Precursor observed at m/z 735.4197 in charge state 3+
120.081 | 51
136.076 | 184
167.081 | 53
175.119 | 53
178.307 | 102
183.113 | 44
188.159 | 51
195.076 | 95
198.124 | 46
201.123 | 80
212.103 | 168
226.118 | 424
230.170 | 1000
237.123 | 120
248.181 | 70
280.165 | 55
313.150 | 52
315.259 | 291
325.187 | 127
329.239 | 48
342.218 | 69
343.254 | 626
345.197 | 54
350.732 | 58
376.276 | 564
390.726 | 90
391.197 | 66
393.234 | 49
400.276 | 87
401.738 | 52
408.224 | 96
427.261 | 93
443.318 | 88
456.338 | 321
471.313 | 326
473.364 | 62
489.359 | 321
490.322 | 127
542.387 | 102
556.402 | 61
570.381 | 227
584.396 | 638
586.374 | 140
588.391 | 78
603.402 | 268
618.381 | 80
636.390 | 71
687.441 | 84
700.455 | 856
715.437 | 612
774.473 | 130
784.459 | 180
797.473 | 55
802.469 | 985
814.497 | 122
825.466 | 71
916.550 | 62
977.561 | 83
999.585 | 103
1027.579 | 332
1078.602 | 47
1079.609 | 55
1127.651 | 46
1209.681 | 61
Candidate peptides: {"[+229.1629]-LLQMSPQVTYNPNLK[+229.1629]": "99%"}
Monoisotopic mass: 2203.2441 Da; Precursor mass error: -3.1 ppm; Matched intensity: 78%; Bonds covered: 13 of 14; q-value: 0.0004; Observed mass: 2203.237 Da; Specificity: one end was not made by the enzyme
Annotation:
120.081 | 51 "unassigned"
136.076 | 184 "Imm-Y"
167.081 | 53 "unassigned"
175.119 | 53 "unassigned"
178.307 | 102 "unassigned"
183.113 | 44 "int. VT-18"
188.159 | 51 "unassigned"
195.076 | 95 "unassigned"
198.124 | 46 "int. PQ-28"
201.123 | 80 "int. VT"
212.103 | 168 "int. NP"
226.118 | 424 "int. PQ"
230.170 | 1000 "intact tag"
237.123 | 120 "unassigned"
248.181 | 70 "unassigned"
280.165 | 55 "unassigned"
313.150 | 52 "int. SPQ"
315.259 | 291 "a1"
325.187 | 127 "int. PQV"
329.239 | 48 "unassigned"
342.218 | 69 "y4-17^2+"
343.254 | 626 "b1"
345.197 | 54 "unassigned"
350.732 | 58 "y4^2+"
376.276 | 564 "y1"
390.726 | 90 "unassigned"
391.197 | 66 "unassigned"
393.234 | 49 "unassigned"
400.276 | 87 "unassigned"
401.738 | 52 "unassigned"
408.224 | 96 "unassigned"
427.261 | 93 "unassigned"
443.318 | 88 "unassigned"
456.338 | 321 "b2"
471.313 | 326 "unassigned"
473.364 | 62 "unassigned"
489.359 | 321 "y2"
490.322 | 127 "unassigned"
542.387 | 102 "unassigned"
556.402 | 61 "a3"
570.381 | 227 "unassigned"
584.396 | 638 "b3"
586.374 | 140 "y3-17"
588.391 | 78 "unassigned"
603.402 | 268 "y3"
618.381 | 80 "unassigned"
636.390 | 71 "unassigned"
687.441 | 84 "a4"
700.455 | 856 "y4"
715.437 | 612 "b4"
774.473 | 130 "a5"
784.459 | 180 "b5-18"
797.473 | 55 "y5-17"
802.469 | 985 "b5"
814.497 | 122 "y5"
825.466 | 71 "unassigned"
916.550 | 62 "unassigned"
977.561 | 83 "y6"
999.585 | 103 "a7"
1027.579 | 332 "b7"
1078.602 | 47 "y7"
1079.609 | 55 "y7 M+1"
1127.651 | 46 "unassigned"
1209.681 | 61 "b9-18"

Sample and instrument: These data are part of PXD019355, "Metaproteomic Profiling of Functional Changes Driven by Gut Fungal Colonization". Species of origin: Mus musculus. Jejunal tissue lysed by bead-beating, trypsin digested, TMT 6-plex labelled, C18 nanoLC 120 min gradient, Orbitrap Fusion Lumos with MS2 and MS3 (SPS) acquisition. Enzymatic digestion was performed using trypsin. Run on Orbitrap Fusion Lumos, fragmented with HCD.